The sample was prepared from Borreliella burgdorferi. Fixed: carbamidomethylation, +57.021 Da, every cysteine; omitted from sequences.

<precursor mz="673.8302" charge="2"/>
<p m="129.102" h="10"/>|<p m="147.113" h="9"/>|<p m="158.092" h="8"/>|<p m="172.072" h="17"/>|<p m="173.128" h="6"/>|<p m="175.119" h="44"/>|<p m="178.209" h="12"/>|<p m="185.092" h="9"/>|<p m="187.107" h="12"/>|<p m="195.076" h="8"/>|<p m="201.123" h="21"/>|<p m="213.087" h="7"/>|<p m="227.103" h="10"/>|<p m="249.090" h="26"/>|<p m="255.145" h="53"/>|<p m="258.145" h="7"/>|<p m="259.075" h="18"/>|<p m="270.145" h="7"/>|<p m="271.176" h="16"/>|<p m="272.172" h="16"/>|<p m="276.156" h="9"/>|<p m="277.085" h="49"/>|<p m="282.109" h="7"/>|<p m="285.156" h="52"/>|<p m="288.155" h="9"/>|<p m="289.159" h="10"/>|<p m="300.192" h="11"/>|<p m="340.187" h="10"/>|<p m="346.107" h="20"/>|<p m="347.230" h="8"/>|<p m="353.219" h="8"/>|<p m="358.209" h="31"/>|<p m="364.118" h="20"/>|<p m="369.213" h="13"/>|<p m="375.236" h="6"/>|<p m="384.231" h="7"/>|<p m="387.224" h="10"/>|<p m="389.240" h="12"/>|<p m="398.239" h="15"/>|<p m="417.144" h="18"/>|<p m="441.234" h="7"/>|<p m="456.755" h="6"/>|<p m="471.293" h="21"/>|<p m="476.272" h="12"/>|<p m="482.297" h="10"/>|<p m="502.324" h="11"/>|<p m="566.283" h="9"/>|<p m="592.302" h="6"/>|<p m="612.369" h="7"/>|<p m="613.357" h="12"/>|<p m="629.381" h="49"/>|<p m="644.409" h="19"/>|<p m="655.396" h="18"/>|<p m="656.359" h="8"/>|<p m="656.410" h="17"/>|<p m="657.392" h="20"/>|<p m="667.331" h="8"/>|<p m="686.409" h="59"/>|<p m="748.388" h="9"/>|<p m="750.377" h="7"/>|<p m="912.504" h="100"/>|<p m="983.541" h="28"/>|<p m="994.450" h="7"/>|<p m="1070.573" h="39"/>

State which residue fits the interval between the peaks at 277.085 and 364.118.
Observed 87.033, residue mass 87.032, matched to serine (S).

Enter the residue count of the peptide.
Its length is 12 residues.

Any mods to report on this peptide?
Yes. Mods: oxidation on M1.

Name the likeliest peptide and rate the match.
1. M(+15.99)ESAPEPIETVK (very strong, 99%)

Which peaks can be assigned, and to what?
mz,ion
912.504,y8
686.409,y6
277.085,b2
1070.573,y10
983.541,y9
249.090,a2
364.118,b3
346.107,b3-H2O
417.144,b4-H2O
259.075,b2-H2O
476.272,y4
129.102,y1-H2O
340.187,EPI internal
566.283,PEPIE internal
147.113,y1
667.331,PEPIET internal
347.230,y3
213.087,b2-CH4SO
441.234,PIET internal
456.755,y8^2